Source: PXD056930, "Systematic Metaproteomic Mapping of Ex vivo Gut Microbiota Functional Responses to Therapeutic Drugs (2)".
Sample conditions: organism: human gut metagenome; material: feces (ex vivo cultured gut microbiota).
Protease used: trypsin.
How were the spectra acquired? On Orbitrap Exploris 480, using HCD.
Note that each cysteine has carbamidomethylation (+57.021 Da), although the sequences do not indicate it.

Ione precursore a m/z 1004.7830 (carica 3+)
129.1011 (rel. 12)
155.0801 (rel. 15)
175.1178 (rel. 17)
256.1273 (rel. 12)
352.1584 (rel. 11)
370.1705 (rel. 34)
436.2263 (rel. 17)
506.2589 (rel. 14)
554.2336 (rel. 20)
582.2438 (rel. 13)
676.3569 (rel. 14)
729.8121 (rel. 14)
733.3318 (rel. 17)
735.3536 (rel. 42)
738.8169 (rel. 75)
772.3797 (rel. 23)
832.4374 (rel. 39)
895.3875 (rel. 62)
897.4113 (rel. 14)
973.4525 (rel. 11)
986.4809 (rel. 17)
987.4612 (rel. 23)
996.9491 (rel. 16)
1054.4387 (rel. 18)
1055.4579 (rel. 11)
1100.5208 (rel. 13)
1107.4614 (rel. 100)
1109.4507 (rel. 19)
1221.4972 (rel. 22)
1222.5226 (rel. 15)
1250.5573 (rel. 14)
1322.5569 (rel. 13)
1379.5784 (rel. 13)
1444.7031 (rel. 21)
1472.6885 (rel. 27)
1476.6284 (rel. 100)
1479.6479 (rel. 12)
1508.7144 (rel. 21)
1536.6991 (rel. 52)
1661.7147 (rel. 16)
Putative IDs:
1. GM(+15.99)GPGPRPQCPVTGGAPGTNPDCPMAGGFR (good)
PTMs: oxidation on M2
Molecular formula: C124H194N40O40S4
Mass error: +0.4 ppm
Share of listed intensity explained: 71%
Ion assignments:
1107.4614 → y(10)
1476.6284 → y(14)
738.8169 → y(14) 2+
895.3875 → y(8)
1536.6991 → b(16)
735.3536 → y(7)
370.1705 → int(PGTN)
1472.6885 → b(16)-CH4SO
1221.4972 → y(11)
554.2336 → y(10) 2+
1054.4387 → b(10)
175.1178 → y(1)
436.2263 → y(4)
733.3318 → b(15) 2+
1661.7147 → y(17)
155.0801 → int(GP)
729.8121 → y(14)-H2O 2+
1250.5573 → b(12)
1379.5784 → y(13)
582.2438 → int(PGTNPD)
1322.5569 → y(12)
256.1273 → int(PGT)
352.1584 → b(5)-CH4SO